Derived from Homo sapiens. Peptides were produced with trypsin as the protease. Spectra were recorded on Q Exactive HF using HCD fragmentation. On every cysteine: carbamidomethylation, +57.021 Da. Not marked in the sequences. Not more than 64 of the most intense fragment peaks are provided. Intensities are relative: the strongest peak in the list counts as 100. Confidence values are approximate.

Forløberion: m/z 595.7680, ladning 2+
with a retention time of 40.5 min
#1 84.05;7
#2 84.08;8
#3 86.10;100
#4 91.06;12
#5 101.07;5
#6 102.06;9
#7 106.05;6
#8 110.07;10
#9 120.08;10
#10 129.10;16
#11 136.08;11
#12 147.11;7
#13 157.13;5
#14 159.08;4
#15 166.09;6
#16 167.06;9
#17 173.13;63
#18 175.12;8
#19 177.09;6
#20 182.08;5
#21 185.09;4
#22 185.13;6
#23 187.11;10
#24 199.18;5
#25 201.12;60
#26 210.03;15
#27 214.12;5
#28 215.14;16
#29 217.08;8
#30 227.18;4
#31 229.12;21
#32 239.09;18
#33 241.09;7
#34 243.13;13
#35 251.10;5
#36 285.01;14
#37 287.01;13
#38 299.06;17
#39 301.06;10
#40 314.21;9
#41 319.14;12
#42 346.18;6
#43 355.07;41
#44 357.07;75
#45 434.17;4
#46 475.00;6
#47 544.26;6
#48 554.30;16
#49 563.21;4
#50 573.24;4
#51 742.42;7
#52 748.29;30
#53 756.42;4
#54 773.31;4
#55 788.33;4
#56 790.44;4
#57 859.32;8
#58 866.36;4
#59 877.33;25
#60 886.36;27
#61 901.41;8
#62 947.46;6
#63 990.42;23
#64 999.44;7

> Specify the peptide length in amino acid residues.
Number of residues: 10.

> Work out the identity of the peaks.
86.10	imm L/I
173.13	a2
201.12	b2
748.29	y6
877.33	y7
990.42	y8
215.14	internal LE-CO
243.13	internal LE
319.14	y2
136.08	imm Y
110.07	imm H
314.21	b3
102.06	imm E
859.32	y7-H2O
84.05	imm E-H2O
101.07	imm Q
199.18	internal LL-CO
182.08	y1
434.17	y3
563.21	y4
227.18	internal LL

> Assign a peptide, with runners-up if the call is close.
SLLEGQEDHY (prob. 99%)